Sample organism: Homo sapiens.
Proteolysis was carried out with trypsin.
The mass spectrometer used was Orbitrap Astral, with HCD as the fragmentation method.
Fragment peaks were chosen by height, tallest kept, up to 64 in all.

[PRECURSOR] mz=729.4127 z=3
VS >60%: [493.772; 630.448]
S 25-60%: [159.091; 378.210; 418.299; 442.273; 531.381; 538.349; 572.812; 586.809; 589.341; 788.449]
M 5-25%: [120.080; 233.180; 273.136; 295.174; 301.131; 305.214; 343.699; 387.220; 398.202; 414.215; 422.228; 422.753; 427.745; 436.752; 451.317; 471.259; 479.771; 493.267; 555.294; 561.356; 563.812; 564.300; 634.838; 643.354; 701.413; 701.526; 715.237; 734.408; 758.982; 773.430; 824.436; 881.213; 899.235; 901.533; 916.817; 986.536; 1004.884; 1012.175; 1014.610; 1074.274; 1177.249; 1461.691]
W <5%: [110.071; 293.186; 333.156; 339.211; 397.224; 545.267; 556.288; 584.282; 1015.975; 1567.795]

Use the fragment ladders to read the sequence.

Precursor neutral mass is 2185.216 Da (m/z 729.4127, charge state 3+).

y series from the C-terminal end, starting value H2O + H+ (19.018):
y1 451.317: +432.299 = K(+304.21)
y2 538.349: +87.032 = S
y3 701.413: +163.064 = Y
y4 788.449: +87.036 = S
y5 901.533: +113.084 = L/I
y6 1014.610: +113.077 = L/I
Last y ion to MH+: 1171.61 = an unread stretch

Series: b; read from: N-terminus; start: a proton (1.007):
b1 442.273: +441.266 = H with the terminal +304.21
b2 589.341: +147.068 = F
b4 773.430: +184.089 = possibly P + S (order not shown)
b6 986.536: +213.106 = possibly G + R, or N + V (order not shown)

From b 986.536, y 1014.610 and the neutral mass: 186.08 = W

Combined: (+304.21)-HF<184.089><213.106>WLLSYSK(+304.21). These steps give only the mass of each gap. Each L may be isoleucine.

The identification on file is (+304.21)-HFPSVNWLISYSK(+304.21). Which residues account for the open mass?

Gap 184.089 -> PS (184.085)
Gap 213.106 -> VN (213.111)
Calculated mass 2185.218 Da; observed 2185.216 Da.

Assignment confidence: 99%
Peaks accounted for: 451.32 = y1 | 538.35 = y2 | 701.41 = y3 | 788.45 = y4 | 901.53 = y5 | 1014.61 = y6 | 442.27 = b1 | 589.34 = b2 | 295.17 = b2++ | 343.70 = b3++ | 773.43 = b4 | 387.22 = b4++ | 436.75 = b5++ | 986.54 = b6 | 493.77 = b6++ | 586.81 = b7++ | 643.35 = b8++ | 378.21 = b4-H2O++ | 427.75 = b5-H2O++ | 634.84 = b8-NH3++ | 734.41 = b10-H2O++ | 561.36 = a2 | 273.14 = internal NW-CO | 301.13 = internal NW | 398.20 = internal PSVN | 414.22 = internal NWL | 584.28 = internal PSVNW | 110.07 = immonium H | 120.08 = immonium F | 159.09 = immonium W | 305.21 = cleaved tag